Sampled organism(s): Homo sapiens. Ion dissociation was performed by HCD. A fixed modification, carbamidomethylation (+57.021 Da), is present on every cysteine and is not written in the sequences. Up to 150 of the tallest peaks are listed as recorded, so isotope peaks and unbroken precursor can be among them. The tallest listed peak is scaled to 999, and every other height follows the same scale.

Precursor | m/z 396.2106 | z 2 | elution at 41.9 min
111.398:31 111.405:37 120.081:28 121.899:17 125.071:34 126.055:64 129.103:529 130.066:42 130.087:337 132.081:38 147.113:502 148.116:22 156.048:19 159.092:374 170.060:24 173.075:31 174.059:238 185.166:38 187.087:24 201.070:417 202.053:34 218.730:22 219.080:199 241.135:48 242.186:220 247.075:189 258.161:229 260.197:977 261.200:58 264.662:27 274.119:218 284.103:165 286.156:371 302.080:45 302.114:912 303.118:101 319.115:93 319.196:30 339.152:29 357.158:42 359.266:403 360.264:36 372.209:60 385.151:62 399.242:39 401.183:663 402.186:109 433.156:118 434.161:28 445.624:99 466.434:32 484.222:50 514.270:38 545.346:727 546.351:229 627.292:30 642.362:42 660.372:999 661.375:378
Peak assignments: 147.113 (y1), 260.197 (y2), 359.266 (y3), 545.346 (y4), 660.372 (y5), 247.075 (b2), 433.156 (b3), 129.103 (y1-H2O), 130.087 (y1-NH3), 242.186 (y2-H2O), 264.662 (y4-NH3++), 642.362 (y5-H2O), 627.292 (b5-H2O), 219.080 (a2), 258.161 (internal WV-CO), 274.119 (internal DW-CO), 286.156 (internal WV), 302.114 (internal DW), 399.242 (internal WVL), 401.183 (internal DWV), 514.270 (internal DWVL), 159.092 (Imm-W), 148.116 (y1 M+1), 261.200 (y2 M+1), 303.118 (internal DW M+1), 402.186 (internal DWV M+1), 434.161 (b3 M+1), 546.351 (y4 M+1), 661.375 (y5 M+1)
Top candidate: MDWVLK
ID confidence: 99%
Formula: C37H58N8O9S | Theoretical neutral mass: 790.4047 Da | Precursor mass error: +2.4 ppm | Intensity explained: 82% | Measured neutral mass: 790.407 Da